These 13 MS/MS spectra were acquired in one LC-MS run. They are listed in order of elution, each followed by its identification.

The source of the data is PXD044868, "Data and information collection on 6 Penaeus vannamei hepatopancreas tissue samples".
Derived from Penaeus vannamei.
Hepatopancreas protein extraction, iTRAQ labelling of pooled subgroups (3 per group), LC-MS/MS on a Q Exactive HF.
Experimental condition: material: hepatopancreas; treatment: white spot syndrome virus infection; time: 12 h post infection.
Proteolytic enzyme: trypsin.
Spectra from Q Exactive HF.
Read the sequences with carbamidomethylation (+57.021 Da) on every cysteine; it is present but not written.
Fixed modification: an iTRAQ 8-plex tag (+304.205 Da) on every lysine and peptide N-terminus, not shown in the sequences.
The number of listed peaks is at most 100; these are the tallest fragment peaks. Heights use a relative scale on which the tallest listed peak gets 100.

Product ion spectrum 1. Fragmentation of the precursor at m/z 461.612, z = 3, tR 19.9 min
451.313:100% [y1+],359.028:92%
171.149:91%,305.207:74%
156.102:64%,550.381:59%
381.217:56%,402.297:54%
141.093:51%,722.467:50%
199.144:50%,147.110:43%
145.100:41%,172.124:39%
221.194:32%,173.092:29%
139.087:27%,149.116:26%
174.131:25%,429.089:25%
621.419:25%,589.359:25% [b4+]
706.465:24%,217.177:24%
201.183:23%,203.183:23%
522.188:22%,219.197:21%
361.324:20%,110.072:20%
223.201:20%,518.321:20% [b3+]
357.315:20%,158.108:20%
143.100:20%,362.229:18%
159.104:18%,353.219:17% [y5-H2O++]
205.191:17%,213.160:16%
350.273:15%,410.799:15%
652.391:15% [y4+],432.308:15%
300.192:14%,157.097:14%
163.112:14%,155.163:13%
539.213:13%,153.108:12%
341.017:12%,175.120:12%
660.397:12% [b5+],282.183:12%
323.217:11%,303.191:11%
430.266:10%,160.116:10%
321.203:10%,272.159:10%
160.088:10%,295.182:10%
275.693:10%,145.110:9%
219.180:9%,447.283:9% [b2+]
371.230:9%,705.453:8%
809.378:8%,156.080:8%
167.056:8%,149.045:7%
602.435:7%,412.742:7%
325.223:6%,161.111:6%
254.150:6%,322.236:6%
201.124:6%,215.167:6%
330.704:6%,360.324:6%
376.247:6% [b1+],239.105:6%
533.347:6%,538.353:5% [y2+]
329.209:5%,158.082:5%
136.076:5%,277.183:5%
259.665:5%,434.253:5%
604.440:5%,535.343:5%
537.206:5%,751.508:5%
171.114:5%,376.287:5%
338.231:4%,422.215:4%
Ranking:
1. AAAAAAGGSK	very likely, 90%
Modifications: only the fixed ones
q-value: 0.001
Protein: Large ribosomal subunit protein eL34 (C7M84_009233, A0A423T7F3)

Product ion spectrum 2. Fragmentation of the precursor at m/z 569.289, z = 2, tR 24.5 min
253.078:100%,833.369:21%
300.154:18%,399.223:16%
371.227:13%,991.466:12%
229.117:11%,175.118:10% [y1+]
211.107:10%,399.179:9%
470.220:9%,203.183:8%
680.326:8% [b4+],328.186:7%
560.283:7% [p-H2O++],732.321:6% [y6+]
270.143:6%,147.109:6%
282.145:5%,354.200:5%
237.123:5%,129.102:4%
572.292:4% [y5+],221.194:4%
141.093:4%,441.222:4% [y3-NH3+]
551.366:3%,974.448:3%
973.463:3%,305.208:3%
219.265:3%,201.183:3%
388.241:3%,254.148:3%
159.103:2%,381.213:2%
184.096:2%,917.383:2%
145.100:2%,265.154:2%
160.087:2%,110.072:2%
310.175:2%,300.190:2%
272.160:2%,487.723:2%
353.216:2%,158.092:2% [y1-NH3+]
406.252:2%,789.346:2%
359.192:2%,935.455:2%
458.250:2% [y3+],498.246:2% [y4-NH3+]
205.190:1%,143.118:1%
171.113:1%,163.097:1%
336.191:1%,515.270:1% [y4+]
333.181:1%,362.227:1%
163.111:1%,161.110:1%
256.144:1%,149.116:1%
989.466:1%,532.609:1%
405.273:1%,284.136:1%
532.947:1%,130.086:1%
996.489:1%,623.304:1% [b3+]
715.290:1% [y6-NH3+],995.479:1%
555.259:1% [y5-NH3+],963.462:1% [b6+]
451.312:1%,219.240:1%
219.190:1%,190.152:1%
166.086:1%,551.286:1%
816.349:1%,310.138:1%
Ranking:
1. TCGGPWR	very likely, 90%
Modifications: only the fixed ones
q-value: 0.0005
Protein: Uncharacterized protein (C7M84_016032, A0A3R7QFQ3)

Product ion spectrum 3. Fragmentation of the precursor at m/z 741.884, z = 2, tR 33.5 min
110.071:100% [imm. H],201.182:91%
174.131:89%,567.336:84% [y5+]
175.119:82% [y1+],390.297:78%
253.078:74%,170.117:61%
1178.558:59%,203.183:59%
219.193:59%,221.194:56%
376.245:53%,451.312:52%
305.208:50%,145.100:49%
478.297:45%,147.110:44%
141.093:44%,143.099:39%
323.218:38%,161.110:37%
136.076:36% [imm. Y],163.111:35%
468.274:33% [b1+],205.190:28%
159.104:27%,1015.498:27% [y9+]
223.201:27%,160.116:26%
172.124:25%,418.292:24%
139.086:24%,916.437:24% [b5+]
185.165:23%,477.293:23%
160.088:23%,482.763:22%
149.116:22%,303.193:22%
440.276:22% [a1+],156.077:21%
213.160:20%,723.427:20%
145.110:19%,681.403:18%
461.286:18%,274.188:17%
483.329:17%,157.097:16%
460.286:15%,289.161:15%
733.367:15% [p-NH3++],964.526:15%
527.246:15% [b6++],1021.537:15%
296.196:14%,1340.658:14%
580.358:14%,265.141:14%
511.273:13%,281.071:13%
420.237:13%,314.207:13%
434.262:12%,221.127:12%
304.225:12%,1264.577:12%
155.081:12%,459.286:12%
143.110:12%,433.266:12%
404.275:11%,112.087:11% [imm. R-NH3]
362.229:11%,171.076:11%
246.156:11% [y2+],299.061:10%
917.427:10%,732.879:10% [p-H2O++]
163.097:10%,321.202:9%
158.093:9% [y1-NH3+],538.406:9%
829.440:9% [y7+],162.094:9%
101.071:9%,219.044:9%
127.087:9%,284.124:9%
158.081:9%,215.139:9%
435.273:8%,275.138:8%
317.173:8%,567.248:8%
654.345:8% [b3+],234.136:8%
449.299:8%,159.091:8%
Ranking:
1. YGEFDHIAAR	near certain, 98%
Modifications: only the fixed ones
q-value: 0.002

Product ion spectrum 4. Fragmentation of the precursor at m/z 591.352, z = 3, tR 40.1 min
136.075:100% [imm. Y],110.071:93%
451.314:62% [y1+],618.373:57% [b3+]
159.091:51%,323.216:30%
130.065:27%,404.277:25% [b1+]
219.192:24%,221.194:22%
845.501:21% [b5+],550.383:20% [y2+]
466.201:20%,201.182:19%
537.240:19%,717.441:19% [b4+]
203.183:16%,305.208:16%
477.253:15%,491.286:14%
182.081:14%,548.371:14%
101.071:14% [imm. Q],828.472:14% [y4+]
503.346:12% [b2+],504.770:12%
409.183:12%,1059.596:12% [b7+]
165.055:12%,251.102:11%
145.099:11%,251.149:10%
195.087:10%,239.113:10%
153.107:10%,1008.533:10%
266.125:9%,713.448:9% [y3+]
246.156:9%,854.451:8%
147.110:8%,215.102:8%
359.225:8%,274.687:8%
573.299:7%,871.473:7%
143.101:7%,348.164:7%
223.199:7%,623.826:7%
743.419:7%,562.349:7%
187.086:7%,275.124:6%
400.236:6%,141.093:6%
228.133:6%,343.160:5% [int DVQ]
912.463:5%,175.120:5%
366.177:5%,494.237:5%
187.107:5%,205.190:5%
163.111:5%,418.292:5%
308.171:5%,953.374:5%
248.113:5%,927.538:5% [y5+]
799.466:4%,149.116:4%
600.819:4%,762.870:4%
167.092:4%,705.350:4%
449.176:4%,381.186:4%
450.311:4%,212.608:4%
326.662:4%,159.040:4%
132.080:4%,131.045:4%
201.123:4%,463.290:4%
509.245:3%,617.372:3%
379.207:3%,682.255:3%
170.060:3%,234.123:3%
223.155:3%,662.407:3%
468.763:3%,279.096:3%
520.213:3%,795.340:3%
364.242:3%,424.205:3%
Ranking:
1. VVDVQVDYVK	near certain, 99%
Modifications: only the fixed ones
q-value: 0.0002
Protein: Beta-1,3-glucan binding protein (C7M84_011250, A0A423T1V1)

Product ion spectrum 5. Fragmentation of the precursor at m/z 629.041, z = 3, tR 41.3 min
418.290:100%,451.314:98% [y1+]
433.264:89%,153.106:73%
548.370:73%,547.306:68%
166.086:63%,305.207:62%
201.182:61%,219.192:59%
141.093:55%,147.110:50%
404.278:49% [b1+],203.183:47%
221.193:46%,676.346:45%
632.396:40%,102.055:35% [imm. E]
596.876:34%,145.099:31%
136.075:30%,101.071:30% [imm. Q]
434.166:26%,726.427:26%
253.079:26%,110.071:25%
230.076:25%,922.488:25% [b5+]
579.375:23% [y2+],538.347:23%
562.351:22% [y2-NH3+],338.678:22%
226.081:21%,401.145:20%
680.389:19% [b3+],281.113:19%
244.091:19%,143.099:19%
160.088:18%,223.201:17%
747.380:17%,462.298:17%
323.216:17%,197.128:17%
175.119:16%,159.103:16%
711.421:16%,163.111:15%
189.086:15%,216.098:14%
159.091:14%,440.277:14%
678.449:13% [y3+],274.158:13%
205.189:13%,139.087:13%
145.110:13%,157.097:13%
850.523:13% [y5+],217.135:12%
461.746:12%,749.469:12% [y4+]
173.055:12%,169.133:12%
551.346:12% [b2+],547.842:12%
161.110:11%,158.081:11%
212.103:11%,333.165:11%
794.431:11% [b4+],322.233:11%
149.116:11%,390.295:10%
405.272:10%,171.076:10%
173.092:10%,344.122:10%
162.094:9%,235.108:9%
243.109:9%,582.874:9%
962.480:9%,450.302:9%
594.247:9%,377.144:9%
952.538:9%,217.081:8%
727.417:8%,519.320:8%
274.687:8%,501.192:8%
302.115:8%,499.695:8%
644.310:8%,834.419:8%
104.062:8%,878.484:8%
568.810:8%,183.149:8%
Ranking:
1. VFENQLTAVQK	very likely, 90%
Modifications: only the fixed ones
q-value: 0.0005
Protein: Techylectin-5B (C7M84_024760, A0A3R7QKV6)

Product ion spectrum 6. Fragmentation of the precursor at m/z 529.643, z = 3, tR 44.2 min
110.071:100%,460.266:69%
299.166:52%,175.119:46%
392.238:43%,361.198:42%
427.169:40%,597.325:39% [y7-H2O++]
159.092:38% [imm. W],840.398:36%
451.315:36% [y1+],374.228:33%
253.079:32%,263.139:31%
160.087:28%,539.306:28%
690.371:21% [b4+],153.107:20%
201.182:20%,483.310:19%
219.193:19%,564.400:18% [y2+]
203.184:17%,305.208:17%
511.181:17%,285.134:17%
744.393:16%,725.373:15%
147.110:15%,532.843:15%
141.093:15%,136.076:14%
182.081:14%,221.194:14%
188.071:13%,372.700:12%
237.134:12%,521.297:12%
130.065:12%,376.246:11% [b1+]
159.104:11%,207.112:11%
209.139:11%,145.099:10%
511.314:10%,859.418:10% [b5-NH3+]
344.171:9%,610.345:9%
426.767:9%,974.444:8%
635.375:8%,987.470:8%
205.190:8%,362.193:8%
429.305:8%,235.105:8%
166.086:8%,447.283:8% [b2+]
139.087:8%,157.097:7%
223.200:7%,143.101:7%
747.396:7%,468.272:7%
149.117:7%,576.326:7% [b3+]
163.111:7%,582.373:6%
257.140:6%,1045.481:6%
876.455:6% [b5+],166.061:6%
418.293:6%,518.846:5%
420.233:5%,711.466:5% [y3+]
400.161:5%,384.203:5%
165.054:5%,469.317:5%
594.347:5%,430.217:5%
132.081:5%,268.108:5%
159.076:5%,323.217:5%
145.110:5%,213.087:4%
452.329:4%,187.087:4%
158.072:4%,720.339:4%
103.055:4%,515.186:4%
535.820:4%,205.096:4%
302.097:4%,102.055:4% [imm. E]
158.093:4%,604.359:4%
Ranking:
1. AAENWFIK	very likely, 90%
Modifications: only the fixed ones
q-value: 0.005
Protein: NADH dehydrogenase [ubiquinone] 1 beta subcomplex subunit 10 (C7M84_022334, A0A3R7MJN5)

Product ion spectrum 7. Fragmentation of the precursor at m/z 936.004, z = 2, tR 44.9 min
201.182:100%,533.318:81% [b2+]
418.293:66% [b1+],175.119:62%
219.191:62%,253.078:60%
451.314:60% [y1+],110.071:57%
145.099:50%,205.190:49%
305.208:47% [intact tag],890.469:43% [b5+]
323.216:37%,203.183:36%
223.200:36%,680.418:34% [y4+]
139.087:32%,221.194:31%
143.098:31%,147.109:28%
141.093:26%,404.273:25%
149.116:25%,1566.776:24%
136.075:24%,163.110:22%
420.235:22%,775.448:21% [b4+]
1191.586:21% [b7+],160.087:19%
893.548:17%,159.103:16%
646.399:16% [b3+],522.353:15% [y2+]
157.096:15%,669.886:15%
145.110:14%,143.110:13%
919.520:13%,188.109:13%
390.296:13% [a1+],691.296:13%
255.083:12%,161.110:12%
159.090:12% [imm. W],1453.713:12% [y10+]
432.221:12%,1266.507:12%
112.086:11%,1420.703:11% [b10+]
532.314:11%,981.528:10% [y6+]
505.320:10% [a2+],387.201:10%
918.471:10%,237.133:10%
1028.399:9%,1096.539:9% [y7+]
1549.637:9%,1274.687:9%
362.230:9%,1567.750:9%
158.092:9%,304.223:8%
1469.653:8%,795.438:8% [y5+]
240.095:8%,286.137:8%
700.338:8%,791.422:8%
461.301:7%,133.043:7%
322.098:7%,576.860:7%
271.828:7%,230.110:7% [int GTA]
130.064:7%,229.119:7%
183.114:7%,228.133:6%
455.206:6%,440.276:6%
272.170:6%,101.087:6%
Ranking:
1. IDLEDWDGTAK	near certain, 99%
Modifications: only the fixed ones
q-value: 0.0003
Protein: Fibrinogen C-terminal domain-containing protein (C7M84_003449, A0A423TN11)

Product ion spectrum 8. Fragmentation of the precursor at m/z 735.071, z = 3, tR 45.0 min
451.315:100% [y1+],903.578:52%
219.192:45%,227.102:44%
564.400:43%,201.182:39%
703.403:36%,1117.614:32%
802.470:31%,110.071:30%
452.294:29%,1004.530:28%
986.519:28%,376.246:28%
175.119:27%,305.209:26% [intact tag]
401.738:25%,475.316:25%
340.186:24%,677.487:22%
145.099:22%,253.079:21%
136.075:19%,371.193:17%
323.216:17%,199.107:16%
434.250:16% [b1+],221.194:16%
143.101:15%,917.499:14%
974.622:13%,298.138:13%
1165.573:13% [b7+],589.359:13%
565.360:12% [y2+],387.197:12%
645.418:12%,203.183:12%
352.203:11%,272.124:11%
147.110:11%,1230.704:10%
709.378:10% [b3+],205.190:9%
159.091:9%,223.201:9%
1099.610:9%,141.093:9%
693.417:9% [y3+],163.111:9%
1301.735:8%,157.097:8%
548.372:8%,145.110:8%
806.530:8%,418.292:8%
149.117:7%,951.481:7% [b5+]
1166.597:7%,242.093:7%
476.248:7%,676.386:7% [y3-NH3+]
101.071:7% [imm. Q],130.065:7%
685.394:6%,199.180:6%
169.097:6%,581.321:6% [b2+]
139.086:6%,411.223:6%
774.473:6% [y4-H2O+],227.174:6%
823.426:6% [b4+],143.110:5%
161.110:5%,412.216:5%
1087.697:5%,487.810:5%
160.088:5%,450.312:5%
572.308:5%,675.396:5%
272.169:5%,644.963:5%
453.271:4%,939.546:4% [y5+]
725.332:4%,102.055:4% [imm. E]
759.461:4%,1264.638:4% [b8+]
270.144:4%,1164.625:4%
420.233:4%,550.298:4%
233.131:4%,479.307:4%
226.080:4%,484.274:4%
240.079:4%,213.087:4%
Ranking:
1. EFQNQVDVFVQNK	very likely, 90%
Modifications: only the fixed ones
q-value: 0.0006
Protein: Hcy-binding domain-containing protein (C7M84_014431, A0A3R7M573)

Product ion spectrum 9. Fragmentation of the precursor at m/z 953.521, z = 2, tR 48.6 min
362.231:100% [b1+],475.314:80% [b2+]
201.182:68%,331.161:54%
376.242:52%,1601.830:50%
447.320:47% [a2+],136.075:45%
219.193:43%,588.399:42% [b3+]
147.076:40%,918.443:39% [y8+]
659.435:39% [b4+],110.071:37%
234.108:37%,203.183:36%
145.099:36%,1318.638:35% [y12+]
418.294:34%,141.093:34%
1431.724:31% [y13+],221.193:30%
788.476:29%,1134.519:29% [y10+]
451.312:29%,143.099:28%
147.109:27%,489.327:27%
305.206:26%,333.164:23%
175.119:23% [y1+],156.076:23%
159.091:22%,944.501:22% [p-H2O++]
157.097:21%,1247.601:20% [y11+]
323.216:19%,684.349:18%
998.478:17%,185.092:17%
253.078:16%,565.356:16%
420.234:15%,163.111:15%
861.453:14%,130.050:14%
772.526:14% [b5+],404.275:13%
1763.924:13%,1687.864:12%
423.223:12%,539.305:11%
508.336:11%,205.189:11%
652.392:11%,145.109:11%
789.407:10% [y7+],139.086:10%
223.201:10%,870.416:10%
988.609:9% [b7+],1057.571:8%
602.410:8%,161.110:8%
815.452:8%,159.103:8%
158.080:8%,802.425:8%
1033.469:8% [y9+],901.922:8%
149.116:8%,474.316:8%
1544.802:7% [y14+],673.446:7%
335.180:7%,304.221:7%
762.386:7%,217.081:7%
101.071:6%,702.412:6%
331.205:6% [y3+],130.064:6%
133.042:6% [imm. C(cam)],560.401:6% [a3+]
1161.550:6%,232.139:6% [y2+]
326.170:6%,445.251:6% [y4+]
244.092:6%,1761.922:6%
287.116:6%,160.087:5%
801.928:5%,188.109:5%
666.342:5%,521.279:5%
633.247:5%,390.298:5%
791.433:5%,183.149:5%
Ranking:
1. GIIAITDEACLNVGR	near certain, 99%
Modifications: only the fixed ones
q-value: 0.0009
Protein: Myosin-IA (C7M84_000161, A0A423TXC1)

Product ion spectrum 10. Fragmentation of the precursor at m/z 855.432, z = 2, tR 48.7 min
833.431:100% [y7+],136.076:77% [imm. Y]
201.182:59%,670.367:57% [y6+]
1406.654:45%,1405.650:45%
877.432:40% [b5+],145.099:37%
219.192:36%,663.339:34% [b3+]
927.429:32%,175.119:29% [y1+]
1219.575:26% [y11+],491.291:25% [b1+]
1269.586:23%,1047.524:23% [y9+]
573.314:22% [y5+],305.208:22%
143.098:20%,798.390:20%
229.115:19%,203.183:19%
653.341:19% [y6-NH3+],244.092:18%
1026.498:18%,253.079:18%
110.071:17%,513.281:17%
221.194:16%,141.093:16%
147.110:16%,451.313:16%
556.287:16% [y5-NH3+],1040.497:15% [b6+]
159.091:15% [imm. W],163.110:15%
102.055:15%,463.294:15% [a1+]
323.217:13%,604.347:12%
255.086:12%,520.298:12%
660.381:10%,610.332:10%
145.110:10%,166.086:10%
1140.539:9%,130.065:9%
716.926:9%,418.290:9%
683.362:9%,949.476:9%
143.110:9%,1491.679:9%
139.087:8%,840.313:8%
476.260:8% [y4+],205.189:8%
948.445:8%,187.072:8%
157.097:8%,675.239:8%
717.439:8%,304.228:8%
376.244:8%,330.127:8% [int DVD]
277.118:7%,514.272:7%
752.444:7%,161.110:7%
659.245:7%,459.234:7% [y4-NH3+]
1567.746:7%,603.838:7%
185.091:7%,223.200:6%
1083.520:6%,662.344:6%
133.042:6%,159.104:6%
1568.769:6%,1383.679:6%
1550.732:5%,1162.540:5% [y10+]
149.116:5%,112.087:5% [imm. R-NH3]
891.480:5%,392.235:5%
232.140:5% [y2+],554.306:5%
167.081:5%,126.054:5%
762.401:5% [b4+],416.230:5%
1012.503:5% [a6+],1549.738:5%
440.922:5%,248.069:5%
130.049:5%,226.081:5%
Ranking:
1. WGDVDYPPPFGR	near certain, 99%
Modifications: only the fixed ones
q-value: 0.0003
Protein: ATP citrate synthase (C7M84_016871, A0A3R7PAD7)

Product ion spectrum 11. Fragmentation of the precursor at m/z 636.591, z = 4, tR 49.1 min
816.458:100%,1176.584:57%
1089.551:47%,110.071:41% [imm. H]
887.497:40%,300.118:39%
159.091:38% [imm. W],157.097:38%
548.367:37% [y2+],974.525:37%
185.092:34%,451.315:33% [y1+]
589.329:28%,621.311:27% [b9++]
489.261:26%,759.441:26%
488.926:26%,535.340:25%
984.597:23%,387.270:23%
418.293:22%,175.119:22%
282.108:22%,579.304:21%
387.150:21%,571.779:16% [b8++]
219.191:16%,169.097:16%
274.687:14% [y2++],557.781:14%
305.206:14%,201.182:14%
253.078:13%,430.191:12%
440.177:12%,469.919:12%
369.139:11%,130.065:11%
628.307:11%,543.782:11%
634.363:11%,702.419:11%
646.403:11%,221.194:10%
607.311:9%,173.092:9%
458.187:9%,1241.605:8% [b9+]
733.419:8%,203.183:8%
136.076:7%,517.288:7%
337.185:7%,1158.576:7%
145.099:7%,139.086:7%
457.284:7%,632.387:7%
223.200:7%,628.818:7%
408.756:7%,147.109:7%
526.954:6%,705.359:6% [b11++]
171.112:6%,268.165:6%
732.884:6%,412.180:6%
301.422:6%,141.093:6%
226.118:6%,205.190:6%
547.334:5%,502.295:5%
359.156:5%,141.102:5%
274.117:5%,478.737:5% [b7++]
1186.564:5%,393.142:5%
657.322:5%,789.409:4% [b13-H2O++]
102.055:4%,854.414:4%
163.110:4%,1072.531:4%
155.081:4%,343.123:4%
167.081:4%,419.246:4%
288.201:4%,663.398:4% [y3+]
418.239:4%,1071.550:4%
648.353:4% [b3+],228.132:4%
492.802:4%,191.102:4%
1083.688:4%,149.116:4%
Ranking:
1. DLDHGGGWVPAVSWVDPK	very likely, 90%
Modifications: only the fixed ones
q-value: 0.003
Protein: Projectin (C7M84_009914, A0A423T5F8)

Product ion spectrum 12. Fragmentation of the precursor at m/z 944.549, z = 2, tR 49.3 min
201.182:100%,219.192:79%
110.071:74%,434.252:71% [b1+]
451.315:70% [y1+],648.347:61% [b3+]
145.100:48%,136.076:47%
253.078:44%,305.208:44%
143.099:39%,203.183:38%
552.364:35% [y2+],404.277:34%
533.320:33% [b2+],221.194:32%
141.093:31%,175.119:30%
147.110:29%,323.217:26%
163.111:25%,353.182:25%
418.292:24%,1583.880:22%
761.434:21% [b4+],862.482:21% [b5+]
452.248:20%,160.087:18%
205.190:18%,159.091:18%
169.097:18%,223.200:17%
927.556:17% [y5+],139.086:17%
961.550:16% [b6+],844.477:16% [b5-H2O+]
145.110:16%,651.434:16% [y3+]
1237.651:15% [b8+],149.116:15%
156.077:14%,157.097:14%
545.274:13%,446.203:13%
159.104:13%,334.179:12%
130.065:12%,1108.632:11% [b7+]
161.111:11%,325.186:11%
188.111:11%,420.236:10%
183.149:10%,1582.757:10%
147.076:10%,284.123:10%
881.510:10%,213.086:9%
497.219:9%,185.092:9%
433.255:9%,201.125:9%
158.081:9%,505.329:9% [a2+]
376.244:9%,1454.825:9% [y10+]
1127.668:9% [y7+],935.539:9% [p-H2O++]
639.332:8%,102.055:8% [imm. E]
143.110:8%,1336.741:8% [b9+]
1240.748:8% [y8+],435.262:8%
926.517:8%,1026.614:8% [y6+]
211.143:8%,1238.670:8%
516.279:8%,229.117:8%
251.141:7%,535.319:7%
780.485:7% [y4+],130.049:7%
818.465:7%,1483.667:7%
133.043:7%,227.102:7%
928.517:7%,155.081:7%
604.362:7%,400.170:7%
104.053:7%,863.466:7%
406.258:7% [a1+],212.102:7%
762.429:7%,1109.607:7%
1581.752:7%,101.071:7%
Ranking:
1. EVDLTVFEVTK	near certain, 99%
Modifications: only the fixed ones
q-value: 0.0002
Protein: phenylalanine--tRNA ligase (C7M84_002365, A0A3R7N700)

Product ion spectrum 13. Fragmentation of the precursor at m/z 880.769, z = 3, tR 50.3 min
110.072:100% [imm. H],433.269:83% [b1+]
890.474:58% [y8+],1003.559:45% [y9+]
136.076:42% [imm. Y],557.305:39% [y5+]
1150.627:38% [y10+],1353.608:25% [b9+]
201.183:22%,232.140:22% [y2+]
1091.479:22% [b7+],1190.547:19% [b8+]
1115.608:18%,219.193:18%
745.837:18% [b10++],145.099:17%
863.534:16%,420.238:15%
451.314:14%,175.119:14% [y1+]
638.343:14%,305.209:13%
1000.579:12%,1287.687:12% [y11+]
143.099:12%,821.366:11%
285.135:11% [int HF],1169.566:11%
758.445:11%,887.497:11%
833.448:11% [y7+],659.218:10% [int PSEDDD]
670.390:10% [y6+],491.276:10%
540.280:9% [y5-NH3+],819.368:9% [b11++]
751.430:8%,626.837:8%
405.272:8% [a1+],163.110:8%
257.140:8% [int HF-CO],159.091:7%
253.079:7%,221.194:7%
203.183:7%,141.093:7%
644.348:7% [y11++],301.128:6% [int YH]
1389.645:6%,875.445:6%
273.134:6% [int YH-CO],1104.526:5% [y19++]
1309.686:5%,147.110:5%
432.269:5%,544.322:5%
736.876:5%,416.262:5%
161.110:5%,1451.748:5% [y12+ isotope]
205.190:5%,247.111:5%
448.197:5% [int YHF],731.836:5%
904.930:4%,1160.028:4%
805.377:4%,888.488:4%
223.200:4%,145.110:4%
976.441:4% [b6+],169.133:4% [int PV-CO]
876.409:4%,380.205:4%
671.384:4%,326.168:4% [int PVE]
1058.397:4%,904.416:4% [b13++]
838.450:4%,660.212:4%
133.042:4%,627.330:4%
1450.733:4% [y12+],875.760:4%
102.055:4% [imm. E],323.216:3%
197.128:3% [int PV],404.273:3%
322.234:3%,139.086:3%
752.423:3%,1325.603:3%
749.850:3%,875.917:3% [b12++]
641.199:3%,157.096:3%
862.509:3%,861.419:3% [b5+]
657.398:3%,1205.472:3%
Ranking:
1. QPSEDDDVYHFIGYIPVEGR	near certain, 99%
Modifications: only the fixed ones
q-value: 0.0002
Probably co-isolated: DAFISSEDYGHDLETIQGLAR/3 at m/z 881.11, with y4+ 416.262, b2+ 491.276, y5+ 544.322, b3+ 638.343, b4+ 751.430, y8+ 887.497, y9+ 1000.579, y10+ 1115.608, b8+ 1169.566, y12+ 1309.686, b10+ 1389.645